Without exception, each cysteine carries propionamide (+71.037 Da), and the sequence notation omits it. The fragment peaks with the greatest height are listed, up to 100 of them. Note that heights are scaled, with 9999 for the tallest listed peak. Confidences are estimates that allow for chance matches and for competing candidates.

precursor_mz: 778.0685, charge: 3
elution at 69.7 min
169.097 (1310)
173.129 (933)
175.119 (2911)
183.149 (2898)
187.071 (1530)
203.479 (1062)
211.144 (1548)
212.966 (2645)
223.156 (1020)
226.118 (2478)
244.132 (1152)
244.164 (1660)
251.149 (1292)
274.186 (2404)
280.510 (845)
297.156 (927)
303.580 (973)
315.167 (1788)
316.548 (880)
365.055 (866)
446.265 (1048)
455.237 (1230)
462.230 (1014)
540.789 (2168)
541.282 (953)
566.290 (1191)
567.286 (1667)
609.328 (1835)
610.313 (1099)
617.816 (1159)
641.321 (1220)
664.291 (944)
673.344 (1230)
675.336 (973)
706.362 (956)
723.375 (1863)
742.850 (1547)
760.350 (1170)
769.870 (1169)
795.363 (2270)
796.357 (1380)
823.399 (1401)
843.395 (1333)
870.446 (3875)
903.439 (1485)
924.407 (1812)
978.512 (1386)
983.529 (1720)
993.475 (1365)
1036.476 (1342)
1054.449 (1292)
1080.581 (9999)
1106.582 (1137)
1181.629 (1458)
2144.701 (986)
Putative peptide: DKAPPQADGISATPLFNYASLR (very high)
Elemental formula: C104H162N28O33
Calculated mass: 2331.1859 Da
Matched intensity: 52%
Bond coverage: 11 of 21
Protein's organism: Bos taurus
Cleavage: one end was not made by the enzyme
Explained peaks: 175.12 y1, 446.27 y4, 609.33 y5, 723.38 y6, 870.45 y7, 983.53 y8, 1080.58 y9, 540.79 y9++, 1181.63 y10, 673.34 y19+++, 244.13 b2, 315.17 b3, 823.40 b8, 675.34 b14++, 226.12 b2-H2O, 297.16 b3-H2O, 567.29 b12-H2O++, 617.82 b13-H2O++, 169.10 AP internal, 183.15 PL-CO internal, 187.07 AD internal, 211.14 PL internal

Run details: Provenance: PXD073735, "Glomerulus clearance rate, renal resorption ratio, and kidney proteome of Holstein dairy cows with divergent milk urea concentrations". Organism(s): Bos taurus. Conditions of this sample: strain: German Holstein; material: kidney cortex and medulla; medium: total mixed ration, 15% crude protein. enzyme=trypsin. Instrument used: Q Exactive HF.